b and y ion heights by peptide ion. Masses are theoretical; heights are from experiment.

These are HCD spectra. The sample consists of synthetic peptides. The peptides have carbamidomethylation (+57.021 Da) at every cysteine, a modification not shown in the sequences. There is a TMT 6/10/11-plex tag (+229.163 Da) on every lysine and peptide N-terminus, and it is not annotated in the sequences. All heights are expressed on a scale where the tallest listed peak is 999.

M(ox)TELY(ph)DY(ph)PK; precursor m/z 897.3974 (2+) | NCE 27
376.276|200 = y1
377.206|270 = b1
473.328|559 = y2
478.253|190 = b2
607.296|240 = b3
716.358|999 = y3
720.380|150 = b4
831.385|170 = y4
963.410|120 = b5
1074.415|160 = y5
1078.437|659 = b6
1187.499|190 = y6
1316.541|40 = y7
1321.466|200 = b7
1417.589|110 = y8

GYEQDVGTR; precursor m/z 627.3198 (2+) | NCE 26
175.119|110 = y1
287.192|20 = b1
333.188|20 = y3
432.257|999 = y4
450.255|30 = b2
547.283|10 = y5
579.298|100 = b3
675.342|60 = y6
707.356|30 = b4
804.385|30 = y7
822.383|929 = b5
921.452|90 = b6
967.448|20 = y8
978.473|40 = b7
1079.521|80 = b8

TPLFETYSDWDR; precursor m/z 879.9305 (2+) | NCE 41
175.119|999 = y1
290.146|80 = y2
331.218|589 = b1
428.271|10 = b2
476.225|829 = y3
541.355|200 = b3
591.252|50 = y4
678.284|60 = y5
688.423|120 = b4
817.466|120 = b5
841.348|60 = y6
918.513|60 = b6
942.395|120 = y7
1071.438|50 = y8
1218.506|70 = y9
1283.636|20 = b9
1331.590|30 = y10
1428.643|110 = y11
1584.742|20 = b11

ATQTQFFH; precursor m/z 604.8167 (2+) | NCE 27
156.077|999 = y1
301.207|30 = b1
303.145|370 = y2
402.255|30 = b2
450.214|70 = y3
530.314|50 = b3
631.361|80 = b4
759.420|320 = b5
906.488|420 = b6
1053.557|450 = b7

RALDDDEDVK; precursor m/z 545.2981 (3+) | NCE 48
193.639|240 = b1^2
229.158|130 = b2^2
285.700|50 = b3^2
343.213|719 = b4^2
376.276|999 = y1
386.271|140 = b1
400.727|659 = b5^2
457.308|60 = b2
458.240|639 = b6^2
475.344|579 = y2
522.762|80 = b7^2
570.393|50 = b3
580.275|270 = b8^2
590.371|210 = y3
685.419|160 = b4
719.414|60 = y4
800.446|100 = b5
834.441|30 = y5
915.473|140 = b6
949.468|20 = y6
1044.516|30 = b7
1159.543|110 = b8

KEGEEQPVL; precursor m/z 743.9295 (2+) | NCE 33
231.170|40 = y2
328.223|200 = y3
451.771|60 = b4^2
456.282|10 = y4
516.292|190 = b5^2
580.322|999 = b6^2
587.428|30 = b1
628.848|360 = b7^2
678.382|569 = b8^2
716.471|20 = b2
902.535|30 = b4
1031.577|90 = b5
1159.636|220 = b6

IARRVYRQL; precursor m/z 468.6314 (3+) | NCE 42
132.102|368 = y1
260.160|105 = y2
285.700|305 = b3^2
343.254|799 = b1
363.750|242 = b4^2
413.285|105 = b5^2
414.291|620 = b2
416.262|547 = y3
417.751|147 = y6^2
494.816|999 = b6^2
495.801|452 = y7^2
570.393|305 = b3
572.867|95 = b7^2
579.325|579 = y4
678.393|536 = y5
834.494|74 = y6